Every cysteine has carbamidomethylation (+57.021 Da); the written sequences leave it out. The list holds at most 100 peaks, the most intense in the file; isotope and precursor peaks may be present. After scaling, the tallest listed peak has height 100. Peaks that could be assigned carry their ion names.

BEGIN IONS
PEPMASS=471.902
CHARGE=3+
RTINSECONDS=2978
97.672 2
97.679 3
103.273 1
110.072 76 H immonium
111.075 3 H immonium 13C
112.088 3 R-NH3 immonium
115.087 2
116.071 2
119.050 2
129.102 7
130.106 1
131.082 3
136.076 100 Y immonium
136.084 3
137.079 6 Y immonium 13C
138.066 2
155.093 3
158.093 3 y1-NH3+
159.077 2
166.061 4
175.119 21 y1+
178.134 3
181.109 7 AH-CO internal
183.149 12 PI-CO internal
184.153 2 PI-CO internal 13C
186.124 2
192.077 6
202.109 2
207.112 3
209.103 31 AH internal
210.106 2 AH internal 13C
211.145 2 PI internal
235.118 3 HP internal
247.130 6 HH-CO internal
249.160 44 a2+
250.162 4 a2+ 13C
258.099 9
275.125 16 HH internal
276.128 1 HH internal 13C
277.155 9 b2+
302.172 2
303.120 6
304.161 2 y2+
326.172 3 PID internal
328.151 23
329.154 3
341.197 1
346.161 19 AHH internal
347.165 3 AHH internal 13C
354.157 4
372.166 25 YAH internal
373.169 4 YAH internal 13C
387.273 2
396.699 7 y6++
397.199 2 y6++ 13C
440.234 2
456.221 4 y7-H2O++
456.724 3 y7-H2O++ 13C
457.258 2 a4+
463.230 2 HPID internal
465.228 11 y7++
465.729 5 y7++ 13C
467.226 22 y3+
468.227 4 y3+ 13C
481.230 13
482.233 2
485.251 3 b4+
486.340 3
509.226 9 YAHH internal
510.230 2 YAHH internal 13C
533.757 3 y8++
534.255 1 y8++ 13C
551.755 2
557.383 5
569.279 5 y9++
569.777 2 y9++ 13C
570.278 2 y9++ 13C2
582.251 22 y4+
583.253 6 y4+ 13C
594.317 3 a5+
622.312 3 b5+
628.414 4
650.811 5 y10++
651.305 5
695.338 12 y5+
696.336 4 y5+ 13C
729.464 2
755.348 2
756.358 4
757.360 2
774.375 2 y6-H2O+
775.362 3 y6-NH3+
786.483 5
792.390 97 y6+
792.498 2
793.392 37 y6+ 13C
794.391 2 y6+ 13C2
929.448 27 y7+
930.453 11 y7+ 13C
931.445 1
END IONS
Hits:
#1 LYAHHPIDYER (very strong, 99%)
Chemical formula: C65H92N18O18
Theoretical neutral mass: 1412.6837 Da
Explained intensity: 82%
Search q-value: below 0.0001
From protein: 3-methylcrotonoyl-coA carboxylase beta subunit, putative (LtaPh_1106200, A0A640KGP9)
Position in protein: 134-144
Organism: Leishmania tarentolae
Measured neutral mass: 1412.684 Da
Order not shown by the fragments: none

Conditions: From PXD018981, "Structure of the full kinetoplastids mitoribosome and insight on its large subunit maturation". The study's record names Leishmania tarentolae and Trypanosoma cruzi cruzi. enzyme=trypsin. How were the spectra acquired? On Q Exactive, using HCD.